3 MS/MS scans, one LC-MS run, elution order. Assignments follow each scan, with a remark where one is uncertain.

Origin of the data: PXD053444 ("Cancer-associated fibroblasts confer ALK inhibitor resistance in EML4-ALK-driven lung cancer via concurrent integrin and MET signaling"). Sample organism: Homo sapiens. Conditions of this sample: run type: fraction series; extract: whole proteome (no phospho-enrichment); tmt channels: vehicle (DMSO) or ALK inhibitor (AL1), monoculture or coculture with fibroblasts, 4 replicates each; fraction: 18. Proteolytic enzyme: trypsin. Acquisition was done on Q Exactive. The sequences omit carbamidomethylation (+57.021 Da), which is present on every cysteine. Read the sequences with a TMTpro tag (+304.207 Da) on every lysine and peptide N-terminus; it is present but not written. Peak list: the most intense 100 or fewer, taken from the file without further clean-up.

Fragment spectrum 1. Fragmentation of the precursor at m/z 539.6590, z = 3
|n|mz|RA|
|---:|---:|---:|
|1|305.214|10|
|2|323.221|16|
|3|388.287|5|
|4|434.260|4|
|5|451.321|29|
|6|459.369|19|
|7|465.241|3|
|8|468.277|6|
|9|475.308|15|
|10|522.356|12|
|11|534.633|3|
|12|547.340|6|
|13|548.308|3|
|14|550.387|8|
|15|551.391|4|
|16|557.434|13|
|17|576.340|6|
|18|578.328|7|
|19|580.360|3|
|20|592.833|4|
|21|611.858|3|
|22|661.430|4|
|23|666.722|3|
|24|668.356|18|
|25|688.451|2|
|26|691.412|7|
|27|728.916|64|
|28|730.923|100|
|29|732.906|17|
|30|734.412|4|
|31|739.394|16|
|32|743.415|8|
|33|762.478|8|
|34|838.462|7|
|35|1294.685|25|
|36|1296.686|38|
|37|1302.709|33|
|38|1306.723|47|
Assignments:
  305.214 cleaved tag
  451.321 y1
  468.277 b1
  475.308 y6(2+)
  522.356 y2
  548.308 b7(2+)
  661.430 y3-NH3
  668.356 b3
  739.394 b4
  762.478 y4-NH3
  838.462 b5
Assignment: YAEAVTRAK
Probability correct: 0.95
Calculated mass: 1615.9543 Da
Error: +0.5 ppm
Matched intensity: 22%
Species: Homo sapiens
Measured neutral mass: 1615.955 Da

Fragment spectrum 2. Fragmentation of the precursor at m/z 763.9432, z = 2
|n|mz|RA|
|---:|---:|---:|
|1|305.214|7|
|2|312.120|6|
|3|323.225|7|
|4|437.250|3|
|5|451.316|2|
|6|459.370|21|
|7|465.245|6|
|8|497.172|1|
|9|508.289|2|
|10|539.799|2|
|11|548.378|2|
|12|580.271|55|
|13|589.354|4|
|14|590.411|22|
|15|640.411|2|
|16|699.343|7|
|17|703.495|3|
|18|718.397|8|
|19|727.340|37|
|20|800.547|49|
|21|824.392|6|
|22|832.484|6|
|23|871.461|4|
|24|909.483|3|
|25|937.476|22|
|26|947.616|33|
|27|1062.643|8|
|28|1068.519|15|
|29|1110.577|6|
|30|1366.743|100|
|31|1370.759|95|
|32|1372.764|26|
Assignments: nothing assigned
Assignment: none found
Measured neutral mass: 1525.872 Da

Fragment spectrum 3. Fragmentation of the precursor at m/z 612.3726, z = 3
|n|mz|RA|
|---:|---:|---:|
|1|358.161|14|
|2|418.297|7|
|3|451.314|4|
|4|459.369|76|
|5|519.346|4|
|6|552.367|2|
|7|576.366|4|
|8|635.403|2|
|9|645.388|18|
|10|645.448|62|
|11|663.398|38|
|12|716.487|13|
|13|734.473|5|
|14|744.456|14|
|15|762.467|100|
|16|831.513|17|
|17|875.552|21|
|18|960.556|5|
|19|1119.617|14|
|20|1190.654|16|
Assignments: nothing assigned
Assignment: unassigned
Measured neutral mass: 1834.096 Da